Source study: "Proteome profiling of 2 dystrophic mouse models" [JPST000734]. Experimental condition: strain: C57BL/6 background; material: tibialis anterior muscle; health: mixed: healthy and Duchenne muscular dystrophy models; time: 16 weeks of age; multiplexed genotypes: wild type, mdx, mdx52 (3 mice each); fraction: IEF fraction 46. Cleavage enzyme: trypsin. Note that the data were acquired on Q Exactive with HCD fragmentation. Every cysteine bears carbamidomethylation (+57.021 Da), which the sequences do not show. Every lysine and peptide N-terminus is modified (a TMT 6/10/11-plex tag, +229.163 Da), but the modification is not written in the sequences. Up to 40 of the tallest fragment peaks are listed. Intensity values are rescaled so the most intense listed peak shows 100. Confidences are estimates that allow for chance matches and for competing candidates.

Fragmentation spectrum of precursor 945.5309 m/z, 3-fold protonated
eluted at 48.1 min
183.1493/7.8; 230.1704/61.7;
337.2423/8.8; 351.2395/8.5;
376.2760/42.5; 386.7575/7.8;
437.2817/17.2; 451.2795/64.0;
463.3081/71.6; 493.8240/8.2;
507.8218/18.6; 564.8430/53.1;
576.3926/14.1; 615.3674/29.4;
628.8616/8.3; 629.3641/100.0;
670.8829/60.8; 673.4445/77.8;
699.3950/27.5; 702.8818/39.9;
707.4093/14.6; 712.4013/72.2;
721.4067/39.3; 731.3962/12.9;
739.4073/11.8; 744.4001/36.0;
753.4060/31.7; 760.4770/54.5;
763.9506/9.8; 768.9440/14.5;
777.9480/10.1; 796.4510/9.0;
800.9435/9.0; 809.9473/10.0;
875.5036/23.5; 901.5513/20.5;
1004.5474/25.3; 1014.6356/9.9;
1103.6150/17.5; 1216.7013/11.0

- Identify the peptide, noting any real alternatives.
  NKAEINEM[Oxidation]TIIVEDSPLSK [very strong]

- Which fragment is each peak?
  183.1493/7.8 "?"; 230.1704/61.7 "whole tag";
337.2423/8.8 "?"; 351.2395/8.5 "b2++";
376.2760/42.5 "y1"; 386.7575/7.8 "b3++";
437.2817/17.2 "?"; 451.2795/64.0 "b4++";
463.3081/71.6 "y2"; 493.8240/8.2 "?";
507.8218/18.6 "b5++"; 564.8430/53.1 "b6++";
576.3926/14.1 "y3"; 615.3674/29.4 "?";
628.8616/8.3 "?"; 629.3641/100.0 "b7++";
670.8829/60.8 "?"; 673.4445/77.8 "y4";
699.3950/27.5 "?"; 702.8818/39.9 "b8++";
707.4093/14.6 "y11-NH3++"; 712.4013/72.2 "?";
721.4067/39.3 "?"; 731.3962/12.9 "?";
739.4073/11.8 "?"; 744.4001/36.0 "b9-H2O++";
753.4060/31.7 "b9++"; 760.4770/54.5 "y5";
763.9506/9.8 "?"; 768.9440/14.5 "?";
777.9480/10.1 "?"; 796.4510/9.0 "?";
800.9435/9.0 "b10-H2O++"; 809.9473/10.0 "b10++";
875.5036/23.5 "y6"; 901.5513/20.5 "b4";
1004.5474/25.3 "y7"; 1014.6356/9.9 "b5";
1103.6150/17.5 "y8"; 1216.7013/11.0 "y9"

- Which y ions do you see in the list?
  y1, y2, y3, y4, y5, y6, y7, y8 and y9.

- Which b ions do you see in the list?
  b2, b3, b4, b5, b6, b7, b8, b9 and b10.

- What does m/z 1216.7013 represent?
  The ion observed at m/z 1216.7013 is y9. It represents the last 9 residues (IVEDSPLSK), charge 1+.

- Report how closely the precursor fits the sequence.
  Expected m/z 945.5311; deviation -0.2 ppm.